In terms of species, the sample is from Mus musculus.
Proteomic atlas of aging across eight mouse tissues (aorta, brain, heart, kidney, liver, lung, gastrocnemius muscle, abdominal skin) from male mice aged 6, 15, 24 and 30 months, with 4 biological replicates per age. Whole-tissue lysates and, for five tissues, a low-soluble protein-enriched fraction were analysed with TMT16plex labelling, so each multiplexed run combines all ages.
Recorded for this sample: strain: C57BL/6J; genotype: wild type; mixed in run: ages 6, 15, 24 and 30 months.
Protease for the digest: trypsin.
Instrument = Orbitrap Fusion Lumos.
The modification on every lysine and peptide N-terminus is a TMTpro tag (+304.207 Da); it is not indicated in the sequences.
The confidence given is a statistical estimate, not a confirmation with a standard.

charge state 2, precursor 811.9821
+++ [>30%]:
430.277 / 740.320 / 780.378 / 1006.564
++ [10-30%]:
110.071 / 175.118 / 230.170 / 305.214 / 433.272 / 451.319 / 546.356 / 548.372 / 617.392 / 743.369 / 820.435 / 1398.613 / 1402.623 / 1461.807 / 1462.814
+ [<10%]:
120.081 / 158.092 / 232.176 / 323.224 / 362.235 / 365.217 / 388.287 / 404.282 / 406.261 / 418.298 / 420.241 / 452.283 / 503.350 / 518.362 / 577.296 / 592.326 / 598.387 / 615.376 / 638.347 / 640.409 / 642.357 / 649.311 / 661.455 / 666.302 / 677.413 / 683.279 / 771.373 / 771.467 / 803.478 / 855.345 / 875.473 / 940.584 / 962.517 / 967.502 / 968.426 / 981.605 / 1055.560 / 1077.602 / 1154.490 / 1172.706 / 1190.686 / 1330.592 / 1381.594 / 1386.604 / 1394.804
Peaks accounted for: 1006.56 y10, 430.28 y4, 617.39 b4, 546.36 b3, 305.21 tag ion, 175.12 y1, 433.27 b2, 1077.60 y11, 362.24 b1, 771.47 b6, 365.22 internal PGPL, 642.36 y6, 1190.69 y12, 981.61 b8, 518.36 a3, 577.30 internal PGPLPD, 158.09 y1-NH3
Assignment: GALAPGPLPDLAAR
Chance of being right: 99%
Runners-up: n/a
Elemental formula: C67[13C]7H124N18[15N]2O20; Monoisotopic mass: 1621.9476 Da; Mass error: +1.2 ppm; Share of listed intensity explained: 29%; Backbone bonds with an ion: 8 of 13; Protein match: UDP-N-acetylhexosamine pyrophosphorylase-like protein 1 (Uap1l1, Q3TW96); Termini: one end was not made by the enzyme; Residues whose order the peaks leave open: P5-G6, P7-L8, P9-D10, L11-A13